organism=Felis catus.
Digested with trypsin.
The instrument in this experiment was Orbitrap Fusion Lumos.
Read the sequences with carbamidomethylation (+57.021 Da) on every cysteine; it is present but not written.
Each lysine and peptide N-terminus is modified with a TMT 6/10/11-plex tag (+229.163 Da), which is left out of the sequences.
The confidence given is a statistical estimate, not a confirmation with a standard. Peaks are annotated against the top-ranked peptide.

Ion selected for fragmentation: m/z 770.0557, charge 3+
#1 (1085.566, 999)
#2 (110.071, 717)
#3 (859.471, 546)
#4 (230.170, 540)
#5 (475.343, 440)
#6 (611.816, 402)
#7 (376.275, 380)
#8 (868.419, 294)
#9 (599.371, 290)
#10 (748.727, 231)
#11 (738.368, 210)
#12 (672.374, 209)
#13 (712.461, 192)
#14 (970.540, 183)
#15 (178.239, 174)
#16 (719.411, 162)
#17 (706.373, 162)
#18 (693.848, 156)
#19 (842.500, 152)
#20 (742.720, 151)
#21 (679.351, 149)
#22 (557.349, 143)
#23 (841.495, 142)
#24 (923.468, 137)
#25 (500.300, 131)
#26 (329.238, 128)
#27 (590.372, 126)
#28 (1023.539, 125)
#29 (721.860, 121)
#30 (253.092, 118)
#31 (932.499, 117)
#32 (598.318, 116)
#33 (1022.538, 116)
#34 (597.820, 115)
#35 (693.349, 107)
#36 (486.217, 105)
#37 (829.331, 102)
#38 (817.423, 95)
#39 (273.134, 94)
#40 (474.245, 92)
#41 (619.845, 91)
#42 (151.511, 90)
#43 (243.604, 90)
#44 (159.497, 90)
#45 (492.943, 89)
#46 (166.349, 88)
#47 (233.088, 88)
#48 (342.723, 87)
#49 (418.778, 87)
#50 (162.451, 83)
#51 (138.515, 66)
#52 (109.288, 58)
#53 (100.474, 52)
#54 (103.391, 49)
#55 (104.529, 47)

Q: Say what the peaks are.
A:
| m/z | ion |
|---|---|
| 376.275 | y1 |
| 475.343 | y2 |
| 590.372 | y3 |
| 719.411 | y4 |
| 923.468 | y6 |
| 500.300 | b3 |
| 599.371 | b4 |
| 712.461 | b5 |
| 841.495 | b6 |
| 970.540 | b7 |
| 1085.566 | b8 |
| 611.816 | b9^2 |
| 693.349 | b10^2 |
| 721.860 | b11^2 |
| 859.471 | y6-CH4SO |
| 1022.538 | y7-CH4SO |
| 748.727 | p-CH4SO^3 |
| 253.092 | int(DH) |
| 110.071 | immonium H |
| 230.170 | intact tag |
| 693.848 | b10^2 13C |
| 842.500 | b6 13C |
| 1023.539 | y7-CH4SO 13C |

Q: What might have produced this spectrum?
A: AQAVLEEDHYGM(ox)EDVK
Conf.: very high, 99%
Also possible: none

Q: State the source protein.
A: Lon protease homolog, mitochondrial (LONP1, A0ABI7ZML1), residues 484 to 499.

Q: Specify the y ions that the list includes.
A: y1, y2, y3, y4 and y6.

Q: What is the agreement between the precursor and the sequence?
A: That is an error of -0.3 ppm, since the calculated m/z is 770.0559.

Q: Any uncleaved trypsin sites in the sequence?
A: None were missed.